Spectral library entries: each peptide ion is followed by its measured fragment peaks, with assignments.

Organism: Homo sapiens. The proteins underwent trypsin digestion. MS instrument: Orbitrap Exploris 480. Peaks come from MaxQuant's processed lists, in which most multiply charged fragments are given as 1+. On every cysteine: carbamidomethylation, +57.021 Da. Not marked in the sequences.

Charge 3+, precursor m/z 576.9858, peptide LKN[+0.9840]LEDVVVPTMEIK
156.077=62
159.092=114
167.055=52
171.113=63
175.119=157
183.055=218
183.113=54
185.165=53
187.144=67
197.129=174
199.108=95
199.181=138
201.123=167
215.139=84
221.084=251
225.099=68
225.123=52
227.066=54
227.175=90
229.118=59
234.145=103
239.095=209
242.187=66 "b2"
243.133=48
251.150=60
260.197=142 "y2"
261.090=63
281.052=82
285.009=250
299.062=267
355.070=1000
359.694=267 "y6 2+"
371.204=83
389.248=54
415.037=96
418.995=76
442.758=72
459.190=238 "internal PTME"
469.167=73
514.263=69
520.282=69 "y4"
568.277=62
569.281=65
572.267=137
573.280=67
582.251=49
595.799=50
611.288=46
621.328=91 "y5"
631.316=52
680.852=74
700.362=48
701.370=58
711.722=52
713.372=48
714.367=175 "b6"
718.380=747 "y6"
799.422=55
812.922=67
813.434=321 "b7"
817.450=152 "y7"
859.462=83
912.505=302 "b8"
916.516=65 "y8"
Probability correct: 0.95

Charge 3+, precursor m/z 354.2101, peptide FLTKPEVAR
112.087=12 "imm R-NH3"
116.071=12
120.081=1000 "imm F"
129.102=605
130.086=29
134.993=135
141.055=16
147.113=73
158.092=15 "y1-NH3"
159.092=13
171.149=141
175.119=114 "y1"
181.097=61
185.129=10
187.060=72
187.144=30 "internal LT-CO"
197.128=19 "internal LT-H2O"
199.108=14 "internal PE-CO"
199.144=34
201.124=30
212.139=40 "internal TK-H2O"
215.139=17 "internal LT"
227.103=37 "internal PE"
229.129=11 "y2-NH3"
230.150=98 "internal TK"
233.165=158 "a2"
237.123=10
240.134=12
246.156=18 "y2"
260.197=61
261.159=15 "b2"
267.000=11
268.978=14
285.010=292
286.164=78 "y5 2+"
291.143=22
314.683=13
326.170=20 "internal PEV"
331.209=22
337.109=19
337.149=25
345.224=55 "y3"
350.211=57 "y6 2+"
351.087=22
373.081=28
375.206=24
400.735=43 "y7 2+"
444.293=10
448.234=34
457.277=56 "y8 2+"
468.255=24
474.267=37 "y4"
480.271=15
511.208=140
554.293=17 "y5-NH3"
571.320=631 "y5"
575.359=67
610.276=161
638.363=18
699.415=38 "y6"
800.462=15 "y7"
Probability correct: 0.99

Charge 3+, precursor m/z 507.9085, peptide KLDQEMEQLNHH
156.077=890 "y1"
167.082=81
175.119=167
187.108=201
197.129=83
215.139=101
230.114=97 "internal QE-CO"
235.083=90
240.098=119 "internal QE-H2O"
240.135=112
242.186=81 "b2"
244.093=188 "internal DQ"
244.165=97
246.124=112
247.108=289
252.109=435 "internal NH"
258.109=138 "internal QE"
258.145=117
261.090=87 "internal EM"
264.134=96
275.125=372 "y2-H2O"
276.132=78
293.135=256 "y2"
315.659=117
316.151=196 "y5-NH3 2+"
347.189=107
356.110=97
357.214=189 "b3"
365.193=167 "internal LNH"
371.667=143
373.135=251 "internal DQE"
380.181=131 "y6-H2O 2+"
390.153=130 "y3-NH3"
407.179=369 "y3"
443.306=113
448.239=321
468.243=215 "b4-NH3"
485.273=236 "b4"
486.265=79
493.254=86 "internal QLNH"
498.743=529
498.795=129
502.233=214 "precursor-NH3 3+"
520.263=500 "y4"
559.270=206
576.297=164
586.322=135 "a5"
596.303=116 "b5-H2O"
597.289=288 "b5-NH3"
614.316=1000 "b5"
630.315=113
631.295=445 "y5-NH3"
640.771=98 "y10 2+"
648.322=232 "y5"
723.368=264
728.330=146 "b6-NH3"
742.323=226
745.355=454 "b6"
759.353=148 "y6-H2O"
760.338=137 "y6-NH3"
777.363=331 "y6"
801.351=96
874.400=321 "b7"
1002.458=87 "b8"
Probability correct: 0.99

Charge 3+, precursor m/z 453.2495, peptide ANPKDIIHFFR
141.066=738
152.034=89
158.092=227 "a2"
169.061=528 "b2-NH3"
175.119=300 "y1"
186.087=508 "b2"
195.077=30
199.180=73
201.123=106 "internal DI-CO"
226.118=43
226.155=284 "internal PK"
229.118=55 "internal DI"
244.129=63 "internal KD"
251.151=48 "internal IH"
257.140=38 "internal HF-CO"
267.150=39
270.181=46
272.123=42
278.151=34
285.135=90 "internal HF"
295.145=30 "y4-NH3 2+"
303.661=471 "y4 2+"
305.162=32 "y2-NH3"
306.145=31
322.188=208 "y2"
323.172=63
341.182=242 "internal PKD"
347.721=139
352.709=69
357.218=50
360.203=83 "y5 2+"
385.207=75
391.557=850 "y9 3+"
396.248=96
416.745=84 "y6 2+"
423.896=139
426.272=75
429.572=154 "y10 3+"
433.228=65
441.901=75
469.256=725 "y3"
470.300=30 "internal KDII"
474.259=245 "y7 2+"
479.262=43 "internal DIIH"
500.357=35
526.261=74 "b5"
529.795=53 "y8-NH3 2+"
538.306=432 "y8 2+"
539.358=52
567.350=113 "internal PKDII"
586.832=1000 "y9 2+"
589.289=75 "y4-NH3"
606.314=818 "y4"
626.333=32
639.347=98 "b6"
649.844=33
704.411=43 "internal PKDIIH"
719.398=419 "y5"
752.429=49 "b7"
832.482=262 "y6"
930.492=39 "y7-NH3"
947.510=766 "y7"
1056.569=34
1075.604=139 "y8"
Probability correct: 0.99